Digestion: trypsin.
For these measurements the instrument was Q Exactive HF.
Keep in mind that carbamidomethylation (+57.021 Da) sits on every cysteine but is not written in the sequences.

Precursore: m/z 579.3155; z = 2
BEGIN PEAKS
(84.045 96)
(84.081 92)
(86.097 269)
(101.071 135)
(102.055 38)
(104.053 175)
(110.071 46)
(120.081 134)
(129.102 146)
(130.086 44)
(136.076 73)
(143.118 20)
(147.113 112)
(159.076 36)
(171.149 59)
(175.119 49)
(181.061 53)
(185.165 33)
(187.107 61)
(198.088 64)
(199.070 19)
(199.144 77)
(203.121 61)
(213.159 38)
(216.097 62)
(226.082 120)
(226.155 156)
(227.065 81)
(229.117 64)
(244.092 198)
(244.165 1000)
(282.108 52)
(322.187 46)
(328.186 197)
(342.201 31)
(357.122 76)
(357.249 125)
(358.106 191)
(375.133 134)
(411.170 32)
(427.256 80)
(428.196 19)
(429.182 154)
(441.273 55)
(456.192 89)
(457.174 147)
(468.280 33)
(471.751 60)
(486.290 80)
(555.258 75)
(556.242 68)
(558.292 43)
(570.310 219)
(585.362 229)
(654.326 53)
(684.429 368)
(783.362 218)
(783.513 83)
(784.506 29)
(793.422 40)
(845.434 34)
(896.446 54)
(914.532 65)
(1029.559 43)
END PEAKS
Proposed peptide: QDMVVIEVPK
Confidence: 40%
Other contenders: QDMVIVEVPK (30%)
Fragment annotation for the leading candidate: 84.045 -> imm E-H2O; 84.081 -> imm K-NH3; 86.097 -> imm L/I; 101.071 -> a1; 102.055 -> imm E; 104.053 -> imm M; 129.102 -> y1-H2O; 130.086 -> y1-NH3; 147.113 -> y1; 171.149 -> internal VV-CO; 185.165 -> internal VI-CO; 199.144 -> internal VV; 213.159 -> internal VI; 216.097 -> a2; 226.082 -> b2-H2O; 226.155 -> y2-H2O; 227.065 -> b2-NH3; 229.117 -> internal EV; 244.092 -> b2; 244.165 -> y2; 342.201 -> internal VIE; 357.122 -> b3-H2O; 358.106 -> b3-NH3; 375.133 -> b3; 441.273 -> internal VVIE; 456.192 -> b4-H2O; 457.174 -> b4-NH3; 555.258 -> b5-H2O; 556.242 -> b5-NH3; 570.310 -> prec-H2O²⁺; 585.362 -> y5; 684.429 -> y6; 896.446 -> b8-H2O; 914.532 -> y8; 1029.559 -> y9